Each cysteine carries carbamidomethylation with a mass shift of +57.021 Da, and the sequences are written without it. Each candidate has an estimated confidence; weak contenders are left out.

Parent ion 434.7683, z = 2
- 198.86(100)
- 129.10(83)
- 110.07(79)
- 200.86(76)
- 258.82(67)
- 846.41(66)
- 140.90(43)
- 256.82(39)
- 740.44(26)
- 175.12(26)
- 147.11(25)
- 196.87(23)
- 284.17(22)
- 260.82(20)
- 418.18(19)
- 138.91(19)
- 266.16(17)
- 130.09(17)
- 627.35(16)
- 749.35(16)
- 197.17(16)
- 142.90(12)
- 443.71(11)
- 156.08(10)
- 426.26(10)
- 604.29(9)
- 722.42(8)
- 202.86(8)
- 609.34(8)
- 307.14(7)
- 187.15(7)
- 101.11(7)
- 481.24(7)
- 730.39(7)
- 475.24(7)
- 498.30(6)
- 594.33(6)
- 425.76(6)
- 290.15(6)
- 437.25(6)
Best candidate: KLETLHK
Reliability: 99%
Other contenders: n/a
Modifications: none
Molecular formula: C39H69N11O11
Calculated mass: 867.5178 Da
Precursor mass error: +4.9 ppm
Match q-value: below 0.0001
Order taken from the database: T4-L5
Peak assignments:
y1 +K: 147.11
y2 +H: 284.17
y4 +TL: 498.30
y5 +E: 627.35
y6 +L: 740.44
b6: 722.42
y1-H2O: 129.10
y1-NH3: 130.09
y2-H2O: 266.16
y5-H2O: 609.34
a1: 101.11
precursor-H2O^2+: 425.76
precursor-NH3^2+: 426.26
int(ETLH): 481.24
imm(H): 110.07

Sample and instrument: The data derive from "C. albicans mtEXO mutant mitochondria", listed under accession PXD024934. The sample was obtained from Candida albicans. Protein digestion was performed with trypsin. The peptide ions were fragmented by HCD; the mass spectrometer was LTQ Orbitrap Elite.